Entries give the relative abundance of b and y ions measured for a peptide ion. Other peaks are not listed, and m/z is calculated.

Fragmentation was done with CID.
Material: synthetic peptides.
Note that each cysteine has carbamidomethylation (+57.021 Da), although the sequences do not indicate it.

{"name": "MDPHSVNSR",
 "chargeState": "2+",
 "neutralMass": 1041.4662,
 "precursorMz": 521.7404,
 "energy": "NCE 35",
 "mz_values": [175.1190, 238.1348, 241.0968, 247.0747, 262.1510, 281.6508, 334.1471, 344.1275, 350.1803, 376.1939, 398.7067, 456.2201, 475.2623, 481.1864, 562.2944, 568.2184, 667.2868, 699.3533, 781.3298, 796.4060, 868.3618, 911.4330],
 "intensity_values": [0.2, 0.1, 0.1, 0.9, 0.2, 0.1, 0.1, 0.2, 6.0, 1.6, 100.0, 2.0, 2.8, 1.9, 15.9, 0.8, 0.5, 2.9, 0.2, 4.2, 0.1, 0.6],
 "ion": ["y1", "y4++", "b4++", "b2", "y2", "y5++", "b6++", "b3", "y6++", "y3", "y7++", "y8++", "y4", "b4", "y5", "b5", "b6", "y6", "b7", "y7", "b8", "y8"]}

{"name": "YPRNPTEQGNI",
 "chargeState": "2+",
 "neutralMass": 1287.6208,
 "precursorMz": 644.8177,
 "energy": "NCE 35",
 "mz_values": [246.1448, 261.1234, 303.1663, 365.1876, 417.2245, 429.7089, 431.2249, 493.7382, 522.2489, 531.2674, 560.2675, 563.2860, 579.2703, 661.3151, 729.3679, 758.3679, 858.4105, 872.4108, 986.4690, 1028.5120, 1043.4905, 1125.5647, 1157.5334],
 "intensity_values": [8.0, 2.3, 8.1, 0.6, 19.2, 4.7, 30.5, 24.1, 11.7, 56.0, 10.4, 31.6, 95.4, 2.3, 28.1, 33.4, 100.0, 15.3, 48.3, 9.8, 25.7, 2.2, 4.9],
 "ion": ["y2", "b2", "y3", "b6++", "b3", "b7++", "y4", "b8++", "b9++", "b4", "y5", "y10++", "b10++", "y6", "b6", "y7", "b7", "y8", "b8", "y9", "b9", "y10", "b10"]}

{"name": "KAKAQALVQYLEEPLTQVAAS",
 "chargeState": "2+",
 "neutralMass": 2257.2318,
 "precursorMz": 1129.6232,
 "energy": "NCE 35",
 "mz_values": [328.2343, 347.1925, 399.2714, 475.2511, 527.3300, 551.3244, 576.2988, 598.3671, 672.3877, 689.3828, 711.4512, 736.9090, 785.4354, 786.4356, 810.5196, 841.9774, 892.5013, 915.4782, 938.5782, 956.5306, 1006.0648, 1030.0571, 1041.5834, 1044.5208, 1065.5757, 1077.1019, 1101.6415, 1157.6049, 1214.7256, 1320.6682, 1343.7682, 1448.7268, 1472.8108, 1547.7952, 1569.8635, 1660.8793, 1682.9476, 1731.9164, 1783.9952, 1859.9750, 1912.0538, 1931.0121],
 "intensity_values": [0.4, 0.4, 1.2, 1.5, 2.3, 3.1, 2.0, 4.0, 0.7, 0.9, 10.9, 0.8, 0.9, 27.6, 34.4, 2.0, 6.0, 7.4, 21.8, 22.3, 56.5, 1.2, 57.4, 4.5, 1.5, 100.0, 25.0, 3.7, 20.6, 5.5, 27.9, 7.8, 56.0, 2.0, 0.6, 0.9, 7.8, 0.5, 5.2, 0.5, 0.8, 0.5],
 "ion": ["b3", "y4", "b4", "y5", "b5", "b10++", "y6", "b6", "b12++", "y7", "b7", "b13++", "b14++", "y8", "b8", "b15++", "b16++", "y9", "b9", "b17++", "b18++", "y19++", "b19++", "y10", "y20++", "b20++", "b10", "y11", "b11", "y12", "b12", "y13", "b13", "y14", "b14", "y15", "b15", "y16", "b16", "y17", "b17", "y18"]}

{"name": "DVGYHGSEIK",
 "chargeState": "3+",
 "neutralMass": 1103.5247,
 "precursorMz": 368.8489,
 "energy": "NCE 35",
 "mz_values": [147.1128, 195.1234, 215.1026, 260.1969, 267.1501, 272.1241, 286.6268, 315.1375, 335.6796, 389.2395, 417.2112, 423.1748, 435.1874, 445.7220, 476.2715, 479.7169, 495.2562, 533.2930, 572.2463, 629.2678, 670.3519, 716.2998, 845.3424],
 "intensity_values": [0.1, 0.1, 8.2, 1.9, 0.1, 0.1, 0.1, 0.1, 0.8, 0.1, 1.3, 0.8, 0.1, 100.0, 0.1, 0.1, 0.5, 0.4, 0.1, 0.1, 0.1, 0.1, 0.1],
 "ion": ["y1", "y3++", "b2", "y2", "y5++", "b3", "b5++", "b6++", "y6++", "y3", "y7++", "b8++", "b4", "y8++", "y4", "b9++", "y9++", "y5", "b5", "b6", "y6", "b7", "b8"]}

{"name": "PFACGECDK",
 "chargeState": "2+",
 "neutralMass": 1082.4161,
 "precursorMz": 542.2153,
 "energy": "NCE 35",
 "mz_values": [245.1284, 262.1397, 276.1101, 316.1656, 384.6362, 420.1548, 422.1704, 476.1962, 493.6890, 533.2177, 551.2130, 608.2344, 662.2603, 768.2651, 822.2909, 839.3022, 937.3179, 986.3706],
 "intensity_values": [24.0, 2.5, 1.3, 9.9, 21.1, 6.1, 6.4, 8.5, 5.2, 81.2, 2.1, 14.6, 5.6, 31.5, 8.1, 100.0, 11.1, 24.0],
 "ion": ["b2", "y2", "y4++", "b3", "y6++", "y7++", "y3", "b4", "y8++", "b5", "y4", "y5", "b6", "y6", "b7", "y7", "b8", "y8"]}

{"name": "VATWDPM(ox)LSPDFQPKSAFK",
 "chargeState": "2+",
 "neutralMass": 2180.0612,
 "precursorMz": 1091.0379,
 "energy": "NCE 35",
 "mz_values": [365.2183, 452.2504, 458.2398, 534.2797, 573.2667, 580.3453, 626.3220, 677.3981, 756.3818, 804.9081, 817.3549, 862.4216, 865.4163, 908.9324, 930.4390, 944.4509, 952.5251, 955.4613, 1017.4710, 1017.9851, 1041.5037, 1067.5520, 1164.6047, 1229.5507, 1251.6368, 1364.7208, 1376.6191, 1504.6777, 1511.7562, 1601.7305, 1608.8091, 1723.8359, 1729.8254, 1887.8945, 1909.9153],
 "intensity_values": [3.3, 7.4, 4.8, 1.0, 9.4, 4.3, 2.0, 22.3, 4.3, 100.0, 5.0, 11.1, 3.5, 9.5, 9.2, 11.5, 27.9, 12.9, 37.2, 37.2, 14.9, 27.4, 63.0, 8.9, 37.8, 9.6, 5.2, 14.4, 9.2, 0.6, 65.3, 5.1, 1.8, 2.2, 1.6],
 "ion": ["y3", "y4", "b4", "y9++", "b5", "y5", "y11++", "y6", "y13++", "y14++", "b7", "y15++", "b15++", "b16++", "b8", "b17++", "y8", "y16++", "b9", "b18++", "y18++", "y9", "y10", "b11", "y11", "y12", "b12", "b13", "y13", "b14", "y14", "y15", "b15", "b17", "y16"]}

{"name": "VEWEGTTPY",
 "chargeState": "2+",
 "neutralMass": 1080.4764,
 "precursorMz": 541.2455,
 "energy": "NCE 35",
 "mz_values": [182.0812, 229.1183, 279.1339, 380.1816, 415.1976, 481.2293, 544.2402, 601.2617, 667.2933, 702.3093, 803.3570, 853.3727, 900.4098, 982.4153],
 "intensity_values": [26.0, 3.5, 32.5, 98.0, 6.9, 4.6, 0.1, 1.6, 5.3, 100.0, 19.3, 3.2, 19.8, 0.3],
 "ion": ["y1", "b2", "y2", "y3", "b3", "y4", "b4", "b5", "y6", "b6", "b7", "y7", "b8", "y8"]}

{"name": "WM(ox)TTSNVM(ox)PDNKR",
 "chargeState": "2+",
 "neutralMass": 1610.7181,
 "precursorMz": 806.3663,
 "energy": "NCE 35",
 "mz_values": [303.2139, 334.1220, 417.2568, 435.1697, 438.2238, 495.2453, 532.2838, 589.2852, 623.2494, 629.3365, 713.3267, 719.3105, 737.2923, 776.3719, 836.3607, 875.4404, 983.3961, 989.4833, 1076.5153, 1177.5630, 1195.4758, 1278.6107, 1309.5188, 1437.6138],
 "intensity_values": [8.9, 2.5, 31.7, 3.4, 2.9, 5.4, 5.6, 3.2, 7.3, 100.0, 57.8, 20.0, 15.8, 80.0, 9.3, 20.8, 12.6, 14.9, 30.1, 29.2, 26.9, 42.9, 7.7, 14.3],
 "ion": ["y2", "b2", "y3", "b3", "y7++", "y8++", "y4", "y10++", "b5", "y5", "y12++", "b12++", "b6", "y6", "b7", "y7", "b8", "y8", "y9", "y10", "b10", "y11", "b11", "b12"]}

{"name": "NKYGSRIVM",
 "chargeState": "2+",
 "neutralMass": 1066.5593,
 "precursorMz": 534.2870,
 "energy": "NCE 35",
 "mz_values": [232.1186, 243.1452, 249.1267, 275.6346, 303.1756, 353.6852, 362.2108, 406.2085, 410.2272, 413.2180, 459.7614, 463.2299, 477.2655, 518.3119, 550.2620, 605.3439, 662.3654, 706.3631, 819.4471, 825.4287, 918.5156, 953.5237],
 "intensity_values": [0.1, 15.1, 2.8, 0.3, 0.1, 1.2, 0.9, 22.7, 4.2, 1.6, 60.5, 2.5, 15.8, 4.9, 0.8, 4.5, 54.4, 1.8, 5.9, 100.0, 4.2, 0.2],
 "ion": ["b4++", "b2", "y2", "b5++", "y5++", "b6++", "y3", "b3", "b7++", "y7++", "b8++", "b4", "y8++", "y4", "b5", "y5", "y6", "b6", "b7", "y7", "b8", "y8"]}

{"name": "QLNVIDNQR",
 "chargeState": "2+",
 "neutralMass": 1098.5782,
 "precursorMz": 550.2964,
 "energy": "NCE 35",
 "mz_values": [175.1190, 242.1499, 303.1775, 323.1694, 356.1928, 372.7036, 417.2205, 429.7250, 455.2613, 486.2671, 532.2474, 568.3453, 645.3315, 683.3723, 744.3999, 797.4152, 858.4428, 925.4738, 971.5269],
 "intensity_values": [2.9, 10.0, 3.7, 0.1, 4.1, 0.7, 16.8, 4.0, 11.9, 1.3, 82.6, 5.5, 100.0, 4.5, 12.3, 0.8, 29.8, 0.7, 1.0],
 "ion": ["y1", "b2", "y2", "y5++", "b3", "y6++", "y3", "y7++", "b4", "y8++", "y4", "b5", "y5", "b6", "y6", "b7", "y7", "b8", "y8"]}

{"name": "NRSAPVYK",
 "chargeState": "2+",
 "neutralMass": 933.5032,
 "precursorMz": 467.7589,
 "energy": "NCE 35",
 "mz_values": [147.1128, 215.1139, 263.6403, 271.1513, 289.1708, 310.1761, 313.1745, 332.6869, 358.1833, 394.7061, 409.2445, 429.2205, 506.2973, 526.2732, 577.3344, 625.3416, 664.3665, 788.4050, 820.4676],
 "intensity_values": [9.3, 1.1, 2.7, 3.1, 0.6, 36.4, 2.1, 3.9, 1.7, 4.8, 3.9, 13.7, 7.3, 2.0, 1.8, 100.0, 7.4, 66.2, 0.8],
 "ion": ["y1", "b4++", "b5++", "b2", "y5++", "y2", "b6++", "y6++", "b3", "b7++", "y3", "b4", "y4", "b5", "y5", "b6", "y6", "b7", "y7"]}